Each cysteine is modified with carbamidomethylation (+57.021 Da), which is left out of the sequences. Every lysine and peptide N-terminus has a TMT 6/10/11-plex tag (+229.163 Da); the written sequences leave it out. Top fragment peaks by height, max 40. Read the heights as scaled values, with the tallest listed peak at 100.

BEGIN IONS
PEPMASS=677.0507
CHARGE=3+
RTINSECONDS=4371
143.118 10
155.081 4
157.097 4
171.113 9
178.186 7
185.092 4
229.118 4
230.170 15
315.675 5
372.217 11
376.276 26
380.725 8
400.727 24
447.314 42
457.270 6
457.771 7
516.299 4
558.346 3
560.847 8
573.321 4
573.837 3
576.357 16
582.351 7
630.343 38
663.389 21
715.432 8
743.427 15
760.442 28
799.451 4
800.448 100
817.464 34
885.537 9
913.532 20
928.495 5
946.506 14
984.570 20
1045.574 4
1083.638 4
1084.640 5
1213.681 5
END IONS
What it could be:
  GAGTGGLGLAVEGPSEAK: 0.99
Formula: C82[13C]8H151N21[15N]2O29; Error: +2.2 ppm; Backbone bonds with an ion: 14 of 17; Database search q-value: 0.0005; Protein: Filamin-A (FLNA, P21333); Location: 1382-1399; Protein's organism: Homo sapiens; Precursor neutral mass: 2028.130 Da; Order not shown by the fragments: G1-T4
Matched peaks:
| m/z | ion |
|---|---|
| 143.118 | int GL-CO |
| 155.081 | int GP |
| 157.097 | int PS-CO |
| 171.113 | int GL |
| 185.092 | int PS |
| 229.118 | int VE |
| 230.170 | cleaved tag |
| 376.276 | y1+ |
| 380.725 | y5++ |
| 447.314 | y2+ |
| 516.299 | b4+ |
| 558.346 | y3-H2O+ |
| 573.321 | b5+ |
| 576.357 | y3+ |
| 630.343 | b6+ |
| 663.389 | y4+ |
| 715.432 | a7+ |
| 743.427 | b7+ |
| 760.442 | y5+ |
| 799.451 | y6-H2O+ |
| 800.448 | b8+ |
| 817.464 | y6+ |
| 885.537 | a9+ |
| 913.532 | b9+ |
| 928.495 | y7-H2O+ |
| 946.506 | y7+ |
| 984.570 | b10+ |
| 1045.574 | y8+ |
| 1083.638 | b11+ |
| 1084.640 | b11+ isotope |

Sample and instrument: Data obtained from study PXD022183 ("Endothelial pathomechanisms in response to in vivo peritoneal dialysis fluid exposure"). Organism(s): Homo sapiens. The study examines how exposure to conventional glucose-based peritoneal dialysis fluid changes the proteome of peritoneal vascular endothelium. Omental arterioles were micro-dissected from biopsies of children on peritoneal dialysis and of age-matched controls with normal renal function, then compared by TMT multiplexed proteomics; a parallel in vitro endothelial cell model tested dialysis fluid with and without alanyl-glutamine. Proteins were digested with trypsin. The spectra come from Q Exactive, and fragmentation was by HCD.